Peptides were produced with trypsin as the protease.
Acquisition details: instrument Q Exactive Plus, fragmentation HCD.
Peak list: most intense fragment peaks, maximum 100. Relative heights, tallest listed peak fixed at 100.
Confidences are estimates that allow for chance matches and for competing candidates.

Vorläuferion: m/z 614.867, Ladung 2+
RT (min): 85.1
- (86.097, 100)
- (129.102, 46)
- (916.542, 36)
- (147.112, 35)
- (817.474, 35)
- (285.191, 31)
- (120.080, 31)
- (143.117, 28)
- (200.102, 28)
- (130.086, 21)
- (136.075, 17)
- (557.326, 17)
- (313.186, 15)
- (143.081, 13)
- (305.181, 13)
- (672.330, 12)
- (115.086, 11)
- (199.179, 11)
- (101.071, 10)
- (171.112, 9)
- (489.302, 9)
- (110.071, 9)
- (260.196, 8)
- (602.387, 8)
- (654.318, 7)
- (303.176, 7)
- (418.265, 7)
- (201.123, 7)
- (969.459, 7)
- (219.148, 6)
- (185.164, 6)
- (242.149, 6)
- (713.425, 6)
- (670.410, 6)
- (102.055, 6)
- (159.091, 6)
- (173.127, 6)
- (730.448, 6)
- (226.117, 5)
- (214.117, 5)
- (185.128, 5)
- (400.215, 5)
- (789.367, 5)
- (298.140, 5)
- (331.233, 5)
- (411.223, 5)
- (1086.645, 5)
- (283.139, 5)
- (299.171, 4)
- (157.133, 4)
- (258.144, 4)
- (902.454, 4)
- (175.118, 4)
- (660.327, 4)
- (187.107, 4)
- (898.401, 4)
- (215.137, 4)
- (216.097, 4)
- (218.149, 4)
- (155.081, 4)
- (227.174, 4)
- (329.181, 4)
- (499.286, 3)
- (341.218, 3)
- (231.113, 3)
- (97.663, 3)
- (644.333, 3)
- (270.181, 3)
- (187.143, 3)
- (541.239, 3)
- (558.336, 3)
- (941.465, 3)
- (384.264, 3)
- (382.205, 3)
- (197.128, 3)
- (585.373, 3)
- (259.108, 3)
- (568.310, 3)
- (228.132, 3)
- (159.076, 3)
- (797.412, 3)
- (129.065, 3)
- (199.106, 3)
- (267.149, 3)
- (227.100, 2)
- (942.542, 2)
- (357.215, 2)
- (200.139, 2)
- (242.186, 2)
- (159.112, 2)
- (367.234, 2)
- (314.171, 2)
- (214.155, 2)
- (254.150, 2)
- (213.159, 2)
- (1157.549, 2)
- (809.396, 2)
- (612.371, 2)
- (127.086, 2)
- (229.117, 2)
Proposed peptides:
1. AAGIVSQLALSAK | 0.99
Mods: none
Bonds covered: 11 of 12
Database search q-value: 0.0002
Precursor neutral mass: 1227.719 Da
Peak labels: {"86.10": "immonium L/I", "101.07": "immonium Q", "115.09": "a2", "129.07": "AG internal", "129.10": "y1-H2O", "130.09": "y1-NH3", "143.08": "b2", "143.12": "GI-CO internal", "147.11": "y1", "157.13": "LA-CO internal", "159.08": "SA internal", "159.11": "VS-CO internal", "171.11": "GI internal", "185.13": "LA internal", "185.16": "IV-CO internal", "187.11": "VS internal", "200.10": "b3", "200.14": "y2-H2O", "201.12": "y2-NH3", "213.16": "IV internal", "214.16": "QL-CO internal", "216.10": "SQ internal", "218.15": "y2", "242.15": "QL internal", "270.18": "GIV internal", "285.19": "a4", "305.18": "y3", "313.19": "b4", "329.18": "SQL internal", "341.22": "AGIV internal", "357.22": "y7-NH3²⁺", "400.22": "SQLA internal", "418.27": "y4", "489.30": "y5", "499.29": "b6", "602.39": "y6", "730.45": "y7", "817.47": "y8", "916.54": "y9", "1086.65": "y11"}